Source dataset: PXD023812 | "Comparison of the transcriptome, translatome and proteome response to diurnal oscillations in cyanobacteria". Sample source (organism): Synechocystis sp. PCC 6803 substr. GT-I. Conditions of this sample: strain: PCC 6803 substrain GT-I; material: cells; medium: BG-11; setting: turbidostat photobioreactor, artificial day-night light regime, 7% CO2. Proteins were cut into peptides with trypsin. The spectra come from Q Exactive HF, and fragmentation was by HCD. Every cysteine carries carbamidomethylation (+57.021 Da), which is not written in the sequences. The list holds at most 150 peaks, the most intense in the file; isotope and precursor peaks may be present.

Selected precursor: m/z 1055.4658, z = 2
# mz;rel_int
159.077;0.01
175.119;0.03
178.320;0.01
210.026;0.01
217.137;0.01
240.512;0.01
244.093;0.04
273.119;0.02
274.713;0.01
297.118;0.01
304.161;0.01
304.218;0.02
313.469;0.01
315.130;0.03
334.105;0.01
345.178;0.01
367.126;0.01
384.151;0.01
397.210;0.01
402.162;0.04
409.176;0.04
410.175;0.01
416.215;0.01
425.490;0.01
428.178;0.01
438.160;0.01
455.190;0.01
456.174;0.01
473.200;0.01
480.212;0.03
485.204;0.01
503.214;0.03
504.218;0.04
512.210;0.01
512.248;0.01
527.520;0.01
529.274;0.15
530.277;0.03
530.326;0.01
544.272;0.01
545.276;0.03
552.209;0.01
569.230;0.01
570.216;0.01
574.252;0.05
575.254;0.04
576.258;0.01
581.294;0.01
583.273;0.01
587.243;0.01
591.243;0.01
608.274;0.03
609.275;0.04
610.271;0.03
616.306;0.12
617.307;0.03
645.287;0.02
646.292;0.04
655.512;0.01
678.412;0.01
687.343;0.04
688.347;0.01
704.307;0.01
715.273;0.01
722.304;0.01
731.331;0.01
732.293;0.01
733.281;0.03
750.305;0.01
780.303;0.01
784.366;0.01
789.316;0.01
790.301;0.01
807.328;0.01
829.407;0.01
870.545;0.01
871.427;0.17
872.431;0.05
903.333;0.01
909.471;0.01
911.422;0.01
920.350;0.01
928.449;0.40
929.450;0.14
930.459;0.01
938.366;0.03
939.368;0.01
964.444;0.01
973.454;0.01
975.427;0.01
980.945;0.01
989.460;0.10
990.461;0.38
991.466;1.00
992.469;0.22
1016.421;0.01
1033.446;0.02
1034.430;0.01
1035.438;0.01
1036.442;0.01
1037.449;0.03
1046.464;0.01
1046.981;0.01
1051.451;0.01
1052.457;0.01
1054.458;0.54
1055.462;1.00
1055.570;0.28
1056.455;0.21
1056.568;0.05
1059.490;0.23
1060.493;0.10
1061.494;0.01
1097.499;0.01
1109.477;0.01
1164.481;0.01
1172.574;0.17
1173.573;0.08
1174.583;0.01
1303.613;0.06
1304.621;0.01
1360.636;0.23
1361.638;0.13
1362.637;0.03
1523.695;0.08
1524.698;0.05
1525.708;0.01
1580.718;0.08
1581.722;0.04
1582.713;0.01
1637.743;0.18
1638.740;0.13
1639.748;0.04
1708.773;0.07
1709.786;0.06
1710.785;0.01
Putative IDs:
* SANEAGGYGMLMGPSASPQER, firm
PTMs: none; Monoisotopic mass: 2108.9255 Da; Precursor mass error: -4.0 ppm; Intensity explained: 43%; Cleavages seen: 17 of 20; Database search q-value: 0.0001; Protein: Uncharacterized protein sll0335 (sll0335, Q55587); Protein positions: 372-392; Organism: Synechocystis sp.; Precursor neutral mass: 2108.917 Da
Peak identities:
mz,ion
159.077,b_2
175.119,y_1
244.093,internal NE
273.119,b_3
297.118,internal ANE-H2O
304.161,y_2
315.130,internal ANE
384.151,b_4-H2O
402.162,b_4
455.190,b_5-H2O
456.174,b_5-NH3
473.200,b_5
512.210,b_6-H2O
512.248,y_4-NH3
529.274,y_4
530.277,y_4 isotope
569.230,b_7-H2O
570.216,b_7-NH3
587.243,b_7
616.306,y_5
617.307,y_5 isotope
687.343,y_6
688.347,y_6 isotope
732.293,b_8-H2O
733.281,b_8-NH3
750.305,b_8
789.316,b_9-H2O
790.301,b_9-NH3
807.328,b_9
871.427,y_8
872.431,y_8 isotope
911.422,y_9-NH3
920.350,b_10-H2O
928.449,y_9
929.450,y_9 isotope
930.459,y_9 2nd isotope
938.366,b_10
939.368,b_10 isotope
1033.446,b_11-H2O
1034.430,b_11-NH3
1035.438,b_11-NH3 isotope
1036.442,b_11-NH3 2nd isotope
1046.464,p-H2O(2+)
1051.451,b_11
1052.457,b_11 isotope
1059.490,y_10
1060.493,y_10 isotope
1061.494,y_10 2nd isotope
1164.481,b_12-H2O
1172.574,y_11
1173.573,y_11 isotope
1174.583,y_11 2nd isotope
1303.613,y_12
1304.621,y_12 isotope
1360.636,y_13
1361.638,y_13 isotope
1362.637,y_13 2nd isotope
1523.695,y_14
1524.698,y_14 isotope
1525.708,y_14 2nd isotope
1580.718,y_15
1581.722,y_15 isotope
1582.713,y_15 2nd isotope
1637.743,y_16
1638.740,y_16 isotope
1639.748,y_16 2nd isotope
1708.773,y_17
1709.786,y_17 isotope
1710.785,y_17 2nd isotope